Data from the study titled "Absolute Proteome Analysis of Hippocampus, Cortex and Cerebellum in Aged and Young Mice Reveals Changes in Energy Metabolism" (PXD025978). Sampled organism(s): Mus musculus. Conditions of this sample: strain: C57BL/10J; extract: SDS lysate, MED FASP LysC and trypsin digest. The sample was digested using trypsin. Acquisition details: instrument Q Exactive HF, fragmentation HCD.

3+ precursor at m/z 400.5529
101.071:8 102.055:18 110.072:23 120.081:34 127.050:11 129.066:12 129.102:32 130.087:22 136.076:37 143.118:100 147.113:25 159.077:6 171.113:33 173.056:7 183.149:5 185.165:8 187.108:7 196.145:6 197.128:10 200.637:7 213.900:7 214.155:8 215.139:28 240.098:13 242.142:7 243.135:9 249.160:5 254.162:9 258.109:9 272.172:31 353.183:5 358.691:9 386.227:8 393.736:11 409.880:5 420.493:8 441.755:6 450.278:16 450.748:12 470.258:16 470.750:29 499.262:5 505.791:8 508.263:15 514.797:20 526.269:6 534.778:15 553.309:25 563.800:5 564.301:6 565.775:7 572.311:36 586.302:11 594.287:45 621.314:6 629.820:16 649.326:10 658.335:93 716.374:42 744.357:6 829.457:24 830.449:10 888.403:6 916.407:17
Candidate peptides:
1. LEQLYSRYK: secure
PTMs: none | Precursor mass error: +1.9 ppm | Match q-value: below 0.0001 | Species: Mus musculus | Measured neutral mass: 1198.637 Da
Annotation:
101.071 8 Imm-Q
102.055 18 Imm-E
110.072 23 none
120.081 34 none
127.050 11 none
129.066 12 none
129.102 32 y1-H2O+
130.087 22 y1-NH3+
136.076 37 Imm-Y
143.118 100 none
147.113 25 y1+
159.077 6 none
171.113 33 none
173.056 7 none
183.149 5 none
185.165 8 none
187.108 7 none
196.145 6 none
197.128 10 none
200.637 7 none
213.900 7 none
214.155 8 none
215.139 28 a2+
240.098 13 none
242.142 7 none
243.135 9 b2+
249.160 5 none
254.162 9 none
258.109 9 none
272.172 31 none
353.183 5 b3-H2O+
358.691 9 y5++
386.227 8 none
393.736 11 none
409.880 5 none
420.493 8 none
441.755 6 none
450.278 16 none
450.748 12 none
470.258 16 y7-H2O++
470.750 29 y7-NH3++
499.262 5 none
505.791 8 none
508.263 15 none
514.797 20 none
526.269 6 none
534.778 15 y8-H2O++
553.309 25 y4+
563.800 5 none
564.301 6 none
565.775 7 none
572.311 36 none
586.302 11 none
594.287 45 none
621.314 6 none
629.820 16 none
649.326 10 none
658.335 93 none
716.374 42 y5+
744.357 6 none
829.457 24 y6+
830.449 10 none
888.403 6 none
916.407 17 none